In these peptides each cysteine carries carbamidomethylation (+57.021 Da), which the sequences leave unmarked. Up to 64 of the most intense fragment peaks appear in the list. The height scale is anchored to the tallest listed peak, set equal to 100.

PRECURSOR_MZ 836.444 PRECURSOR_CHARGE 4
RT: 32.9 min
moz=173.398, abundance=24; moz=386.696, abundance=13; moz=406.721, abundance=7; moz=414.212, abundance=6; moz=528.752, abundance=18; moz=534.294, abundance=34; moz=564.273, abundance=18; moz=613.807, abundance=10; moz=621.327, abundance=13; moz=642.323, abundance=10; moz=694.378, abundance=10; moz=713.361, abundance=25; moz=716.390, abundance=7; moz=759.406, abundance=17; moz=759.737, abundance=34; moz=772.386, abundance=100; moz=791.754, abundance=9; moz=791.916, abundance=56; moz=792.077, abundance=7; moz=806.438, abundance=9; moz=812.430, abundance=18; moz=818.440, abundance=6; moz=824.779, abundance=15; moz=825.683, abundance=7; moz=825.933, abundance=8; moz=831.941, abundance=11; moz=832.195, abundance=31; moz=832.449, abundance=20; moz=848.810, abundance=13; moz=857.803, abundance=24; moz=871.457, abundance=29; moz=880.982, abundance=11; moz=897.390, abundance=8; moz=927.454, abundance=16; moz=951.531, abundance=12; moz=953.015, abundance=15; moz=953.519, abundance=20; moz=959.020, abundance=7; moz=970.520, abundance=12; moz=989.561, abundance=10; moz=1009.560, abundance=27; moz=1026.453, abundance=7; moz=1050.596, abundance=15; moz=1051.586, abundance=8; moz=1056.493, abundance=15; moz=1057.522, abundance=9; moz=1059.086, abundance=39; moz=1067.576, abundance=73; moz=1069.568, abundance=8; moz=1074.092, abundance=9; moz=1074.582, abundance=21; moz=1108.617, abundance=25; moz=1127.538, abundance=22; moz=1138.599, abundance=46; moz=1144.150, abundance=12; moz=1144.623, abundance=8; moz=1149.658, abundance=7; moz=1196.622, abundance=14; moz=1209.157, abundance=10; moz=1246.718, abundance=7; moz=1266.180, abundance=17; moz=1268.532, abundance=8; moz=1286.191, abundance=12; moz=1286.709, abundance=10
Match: RAADEVAVDEAVVTRPPKIEEPVVPEELER
Estimated confidence: 99%
Mods: none; Molecular formula: C145H240N40O50; Calculated monoisotopic mass: 3341.7467 Da; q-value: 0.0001; Protein: Small ribosomal subunit protein uS3 (rpsC, A0A0D8FWT4); Neutral mass: 3341.747 Da
Annotated peaks:
772.386: y6
386.696: y6 2+
871.457: y7
970.520: y8
1067.576: y9
534.294: y9 2+
1196.622: y10
832.449: y14 2+
880.982: y15 2+
959.020: y16 2+
1059.086: y18 2+
1108.617: y19 2+
1144.150: y20 2+
1266.180: y22 2+
414.212: b4
642.323: b6
713.361: b7
812.430: b8
406.721: b8 2+
927.454: b9
1056.493: b10
528.752: b10 2+
1127.538: b11
564.273: b11 2+
613.807: b12 2+
791.916: b15 2+
953.015: b18 2+
1009.560: b19 2+
1074.092: b20 2+
716.390: b20 3+
1138.599: b21 2+
759.406: b21 3+
791.754: b22 3+
824.779: b23 3+
1286.191: b24 2+
857.803: b24 3+
831.941: p-H2O 4+
832.195: p-NH3 4+
694.378: int(PPKIEE)
759.737: b21 3+ 13C
953.519: b18 2+ 13C

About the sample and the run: The biological source of the sample is Ferrimicrobium acidiphilum DSM 19497. Conditions of this sample: run type: fraction series; strain: DSM 19497; material: cells; fraction: basic reverse phase fraction 06. Protease: trypsin. Spectra were acquired by HCD fragmentation; the instrument was Orbitrap Fusion.